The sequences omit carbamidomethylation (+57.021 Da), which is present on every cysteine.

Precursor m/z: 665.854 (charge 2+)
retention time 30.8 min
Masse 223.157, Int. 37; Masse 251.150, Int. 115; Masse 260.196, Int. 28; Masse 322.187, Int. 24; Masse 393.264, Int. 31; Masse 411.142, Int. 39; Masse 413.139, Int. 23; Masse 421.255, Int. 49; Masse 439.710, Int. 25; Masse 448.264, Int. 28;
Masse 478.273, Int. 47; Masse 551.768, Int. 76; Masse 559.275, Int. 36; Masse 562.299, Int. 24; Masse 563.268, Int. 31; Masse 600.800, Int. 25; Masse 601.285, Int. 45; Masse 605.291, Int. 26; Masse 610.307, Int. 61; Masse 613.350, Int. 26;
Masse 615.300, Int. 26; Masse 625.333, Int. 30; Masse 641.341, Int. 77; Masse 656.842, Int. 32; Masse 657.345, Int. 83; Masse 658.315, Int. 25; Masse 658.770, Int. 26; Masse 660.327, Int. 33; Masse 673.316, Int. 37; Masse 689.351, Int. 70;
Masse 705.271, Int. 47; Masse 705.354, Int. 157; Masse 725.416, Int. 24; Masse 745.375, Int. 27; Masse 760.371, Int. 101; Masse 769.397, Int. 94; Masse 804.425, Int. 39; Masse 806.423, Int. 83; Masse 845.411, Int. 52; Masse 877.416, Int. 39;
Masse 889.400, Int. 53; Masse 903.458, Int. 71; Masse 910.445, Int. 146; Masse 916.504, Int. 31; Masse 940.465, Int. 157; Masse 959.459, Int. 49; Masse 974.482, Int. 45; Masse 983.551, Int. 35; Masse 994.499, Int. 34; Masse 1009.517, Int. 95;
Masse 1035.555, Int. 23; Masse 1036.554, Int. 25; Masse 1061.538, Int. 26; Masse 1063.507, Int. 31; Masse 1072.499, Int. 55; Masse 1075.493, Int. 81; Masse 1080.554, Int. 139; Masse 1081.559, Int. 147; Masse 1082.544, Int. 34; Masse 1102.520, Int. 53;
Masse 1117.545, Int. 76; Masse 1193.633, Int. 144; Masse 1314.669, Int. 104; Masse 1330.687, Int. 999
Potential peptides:
- HLAVGYQNGMIK [almost certain]
Modifications: none
Cleavages seen: 10 of 11
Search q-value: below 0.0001
Measured neutral mass: 1329.693 Da
Residues the ladder does not order: I11-K12
Ion assignments:
mz,ion
223.157,a2
251.150,b2
260.196,y2
322.187,b3
421.255,b4
448.264,y4
478.273,b5
562.299,y5
641.341,b6
656.842,precursor-H2O(2+)
657.345,precursor-NH3(2+)
769.397,b7
910.445,y8
940.465,b9
1009.517,y9
1063.507,y10-NH3
1080.554,y10
1081.559,y10 13C
1193.633,y11
1330.687,precursor

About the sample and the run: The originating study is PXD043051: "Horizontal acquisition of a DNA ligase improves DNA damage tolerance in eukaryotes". Species: Adineta vaga. Conditions of this sample: material: whole animal soluble protein extract. Proteins were digested with trypsin. The experiment used timsTOF Pro as its mass spectrometer.